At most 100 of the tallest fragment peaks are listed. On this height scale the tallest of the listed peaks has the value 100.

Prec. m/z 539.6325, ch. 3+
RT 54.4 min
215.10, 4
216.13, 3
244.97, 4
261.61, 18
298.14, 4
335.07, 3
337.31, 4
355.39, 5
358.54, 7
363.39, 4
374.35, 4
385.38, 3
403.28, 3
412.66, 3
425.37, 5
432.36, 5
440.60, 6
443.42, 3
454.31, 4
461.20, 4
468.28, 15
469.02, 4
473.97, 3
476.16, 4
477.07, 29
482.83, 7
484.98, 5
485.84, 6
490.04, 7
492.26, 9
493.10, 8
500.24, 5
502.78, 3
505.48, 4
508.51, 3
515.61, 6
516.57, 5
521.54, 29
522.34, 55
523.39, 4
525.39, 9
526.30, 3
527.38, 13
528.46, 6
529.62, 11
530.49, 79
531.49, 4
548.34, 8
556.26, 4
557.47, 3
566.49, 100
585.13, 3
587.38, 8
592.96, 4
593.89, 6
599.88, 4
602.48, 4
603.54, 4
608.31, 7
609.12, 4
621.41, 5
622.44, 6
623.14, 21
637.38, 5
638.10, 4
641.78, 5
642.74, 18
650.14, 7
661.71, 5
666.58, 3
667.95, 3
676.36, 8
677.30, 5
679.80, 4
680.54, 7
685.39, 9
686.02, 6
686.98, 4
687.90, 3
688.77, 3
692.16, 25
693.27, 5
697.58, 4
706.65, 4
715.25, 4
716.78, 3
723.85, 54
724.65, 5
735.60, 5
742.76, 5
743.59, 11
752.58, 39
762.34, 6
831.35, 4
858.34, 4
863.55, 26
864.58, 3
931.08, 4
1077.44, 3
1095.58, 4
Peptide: LGSDLPVRTGVPYSR (almost certain, 99%)
Precursor error: +4.6 ppm; Bonds covered: 6 of 14; Stretches of unproven order: S3-D4, P6-G10, P12-R15
Explained peaks: y4++ 261.61 | y8++ or b5-H2O+ 468.28 | y4+ 522.34 | y4+ iso1 523.39 | b11++ 548.34 | y10++ 566.49 | y5+ 621.41 | y11++ 623.14 | y13++ 723.85 | y14-H2O++ 743.59 | y14++ 752.58 | b11+ 1095.58

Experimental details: The sample: material: root nodule bacteroids. The protein sample was treated with trypsin for digestion. Fragment spectra were generated by CID and measured on LTQ Orbitrap. Fragments were measured at unit resolution, so match them within 0.5 m/z.